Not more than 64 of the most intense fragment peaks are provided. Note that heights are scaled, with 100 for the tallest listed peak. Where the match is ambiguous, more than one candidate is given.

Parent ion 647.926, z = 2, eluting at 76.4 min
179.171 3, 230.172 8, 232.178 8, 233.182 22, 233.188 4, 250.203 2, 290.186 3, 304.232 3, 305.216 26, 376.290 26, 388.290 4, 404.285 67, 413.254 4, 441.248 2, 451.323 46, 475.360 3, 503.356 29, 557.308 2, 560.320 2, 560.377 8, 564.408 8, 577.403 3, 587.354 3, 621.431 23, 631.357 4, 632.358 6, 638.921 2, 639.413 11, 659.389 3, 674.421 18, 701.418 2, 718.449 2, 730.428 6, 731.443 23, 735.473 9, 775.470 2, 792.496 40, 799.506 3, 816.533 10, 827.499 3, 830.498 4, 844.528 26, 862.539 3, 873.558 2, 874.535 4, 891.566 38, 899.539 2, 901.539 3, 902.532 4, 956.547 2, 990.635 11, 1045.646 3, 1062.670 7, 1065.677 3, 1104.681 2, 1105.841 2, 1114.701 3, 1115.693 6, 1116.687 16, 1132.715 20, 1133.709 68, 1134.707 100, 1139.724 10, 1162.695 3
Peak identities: 305.216: tag ion, 376.290: a1+, 404.285: b1+, 451.323: y1+, 475.360: a2+, 503.356: b2+, 560.377: b3+, 564.408: y2+, 621.431: y3+, 638.921: parent-H2O++, 639.413: parent-NH3++, 674.421: b4+, 718.449: y4-NH3+, 731.443: b5+, 735.473: y4+, 775.470: y5-NH3+, 792.496: y5+, 816.533: a6+, 827.499: b6-NH3+, 844.528: b6+, 874.535: y6-NH3+, 891.566: y6+
Leading candidate: (+304.21)-VVGNGIK(+304.21)
Posterior probability: 0.98
Other candidates: none
Elemental formula: C46[13C]14H105N11[15N]4O15 | Calculated mass: 1293.8266 Da | Explained intensity: 53% | Protein: Glypican-5 (Gpc5, Q8CAL5) | Protein positions: 432-438 | Protein's organism: Mus musculus | Observed mass: 1293.837 Da

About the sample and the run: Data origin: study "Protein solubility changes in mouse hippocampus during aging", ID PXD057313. Material from Mus musculus was analysed. Sample conditions: run type: fraction series; material: hippocampus; fraction: 13. The sample was digested using trypsin. These are HCD spectra acquired on Orbitrap Exploris 480.